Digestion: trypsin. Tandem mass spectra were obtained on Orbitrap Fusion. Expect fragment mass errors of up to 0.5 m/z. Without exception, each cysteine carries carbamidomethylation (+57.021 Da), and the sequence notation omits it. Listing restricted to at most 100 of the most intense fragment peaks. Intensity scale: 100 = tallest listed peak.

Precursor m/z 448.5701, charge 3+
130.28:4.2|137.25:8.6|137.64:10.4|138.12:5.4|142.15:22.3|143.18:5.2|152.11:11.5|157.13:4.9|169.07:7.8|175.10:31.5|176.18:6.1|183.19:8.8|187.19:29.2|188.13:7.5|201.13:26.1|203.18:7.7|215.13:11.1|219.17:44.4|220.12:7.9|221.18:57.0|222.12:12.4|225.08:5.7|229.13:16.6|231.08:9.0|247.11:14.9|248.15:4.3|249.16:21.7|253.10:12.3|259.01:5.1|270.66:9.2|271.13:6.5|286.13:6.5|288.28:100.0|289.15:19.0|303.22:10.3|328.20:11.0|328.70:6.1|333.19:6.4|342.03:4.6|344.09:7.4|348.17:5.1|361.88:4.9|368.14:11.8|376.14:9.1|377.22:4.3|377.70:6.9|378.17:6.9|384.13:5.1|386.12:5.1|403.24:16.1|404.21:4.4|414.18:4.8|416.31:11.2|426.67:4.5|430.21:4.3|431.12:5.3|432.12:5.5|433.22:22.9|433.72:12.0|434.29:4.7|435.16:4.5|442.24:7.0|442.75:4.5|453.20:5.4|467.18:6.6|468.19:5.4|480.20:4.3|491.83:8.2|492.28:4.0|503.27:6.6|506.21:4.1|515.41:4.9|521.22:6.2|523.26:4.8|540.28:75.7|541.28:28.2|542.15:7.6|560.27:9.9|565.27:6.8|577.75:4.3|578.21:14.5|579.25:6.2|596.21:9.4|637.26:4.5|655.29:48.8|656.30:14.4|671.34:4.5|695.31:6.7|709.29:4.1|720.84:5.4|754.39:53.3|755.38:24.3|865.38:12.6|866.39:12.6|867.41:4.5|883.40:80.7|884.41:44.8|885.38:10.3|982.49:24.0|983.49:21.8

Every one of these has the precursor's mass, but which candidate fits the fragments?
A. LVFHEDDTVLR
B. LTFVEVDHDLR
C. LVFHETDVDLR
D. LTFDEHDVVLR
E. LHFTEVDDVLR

Candidate B, LTFVEVDHDLR.

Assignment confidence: 0.99
Marked peaks: 175.10 = y1+; 288.28 = y2+; 403.24 = y3+; 540.28 = y4+; 270.66 = y4++; 655.29 = y5+; 219.17 = y5+++; 754.39 = y6+; 377.70 = y6++; 883.40 = y7+; 442.24 = y7++; 982.49 = y8+; 491.83 = y8++; 565.27 = y9++; 215.13 = b2+; 157.13 = y1-H2O+; 523.26 = y4-NH3+; 865.38 = y7-H2O+; 866.39 = y7-NH3+; 671.34 = b6-H2O+; 187.19 = a2+; 328.20 = y5++ or y8+++; 433.22 = y7-H2O++ or a4+; 404.21 = y3+ iso1; 541.28 = y4+ iso1; 656.30 = y5+ iso1; 755.38 = y6+ iso1; 867.41 = y7-NH3+ iso1; 884.41 = y7+ iso1